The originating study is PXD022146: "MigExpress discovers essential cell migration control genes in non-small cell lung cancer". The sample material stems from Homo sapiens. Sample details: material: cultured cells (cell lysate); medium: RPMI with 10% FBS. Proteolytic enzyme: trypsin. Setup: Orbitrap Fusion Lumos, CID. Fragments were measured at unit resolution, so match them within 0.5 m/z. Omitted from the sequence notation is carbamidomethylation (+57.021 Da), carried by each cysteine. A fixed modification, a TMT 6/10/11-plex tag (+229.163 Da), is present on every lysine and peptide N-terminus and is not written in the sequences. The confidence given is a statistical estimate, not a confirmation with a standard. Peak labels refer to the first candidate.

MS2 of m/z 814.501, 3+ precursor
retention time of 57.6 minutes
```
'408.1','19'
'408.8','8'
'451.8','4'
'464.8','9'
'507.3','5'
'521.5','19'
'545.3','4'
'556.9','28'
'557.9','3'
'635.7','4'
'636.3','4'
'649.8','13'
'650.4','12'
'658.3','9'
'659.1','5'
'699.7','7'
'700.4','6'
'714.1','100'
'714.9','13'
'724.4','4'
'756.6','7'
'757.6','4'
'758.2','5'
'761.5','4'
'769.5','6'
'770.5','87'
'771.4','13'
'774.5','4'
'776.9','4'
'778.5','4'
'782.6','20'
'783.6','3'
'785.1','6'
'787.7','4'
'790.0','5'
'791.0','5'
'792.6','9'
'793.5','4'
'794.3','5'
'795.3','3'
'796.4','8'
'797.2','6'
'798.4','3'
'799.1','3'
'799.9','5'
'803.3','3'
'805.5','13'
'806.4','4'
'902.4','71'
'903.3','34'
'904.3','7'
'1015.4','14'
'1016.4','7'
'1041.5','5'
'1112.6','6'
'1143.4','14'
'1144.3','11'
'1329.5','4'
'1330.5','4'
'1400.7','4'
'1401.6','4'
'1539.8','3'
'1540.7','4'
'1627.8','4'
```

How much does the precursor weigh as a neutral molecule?
By the relation M = (m/z − 1.00728) × 3, M is 2440.481 Da.

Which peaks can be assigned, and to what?
545.3  y5
658.3  y6
902.4  y8
451.8  y8 2+
1015.4  y9
1143.4  y10
1329.5  y11
1400.7  y12
700.4  b2
408.1  b3 2+
464.8  b4 2+
1041.5  b5
521.5  b5 2+
1112.6  b6
556.9  b6 2+
649.8  b7 2+
714.1  b8 2+
1539.8  b9
770.5  b9 2+
805.5  y7 or y14-NH3 2+
659.1  y6 iso1
903.3  y8 iso1
1016.4  y9 iso1
1144.3  y10 iso1
1330.5  y11 iso1
1401.6  y12 iso1
1540.7  b9 iso1

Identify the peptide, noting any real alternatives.
1. LKDLIAWQIPFLAEGIR, 99%

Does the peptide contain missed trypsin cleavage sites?
Missed cleavages: 1; C-terminal to K2.

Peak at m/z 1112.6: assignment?
The peak at m/z 1112.6 is b6: the first 6 residues (LKDLIA), charge 1+.

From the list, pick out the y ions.
y5, y6, y8, y9, y10, y11 and y12.

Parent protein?
Dedicator of cytokinesis protein 1 (DOCK1, Q14185), residues 1564 to 1580.